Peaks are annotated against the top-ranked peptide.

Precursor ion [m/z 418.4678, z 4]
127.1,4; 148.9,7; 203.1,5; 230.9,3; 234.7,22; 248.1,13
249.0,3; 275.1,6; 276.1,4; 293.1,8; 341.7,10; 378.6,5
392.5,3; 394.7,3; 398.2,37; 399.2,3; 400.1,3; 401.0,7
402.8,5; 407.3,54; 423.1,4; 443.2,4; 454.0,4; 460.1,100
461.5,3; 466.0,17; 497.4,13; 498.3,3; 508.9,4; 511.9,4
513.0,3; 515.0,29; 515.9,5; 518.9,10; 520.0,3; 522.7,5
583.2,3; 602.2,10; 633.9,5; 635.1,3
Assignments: 460.1: b7^2 | 515.0: y13^3 | 234.7: y4^2 | 466.0: y12^3 | 248.1: a2 | 341.7: y9^3 | 602.2: b10^2 | 633.9: y11^2 | 511.9: y9^2 | 583.2: y5
Interpretation: [Carbamidomethyl]-AFEDELRGLDAHLK - 0.80
Neutral mass: 1669.842 Da

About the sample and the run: Protease: trypsin. Precursor fragmentation: CID. Expect fragment mass errors of up to 0.5 m/z.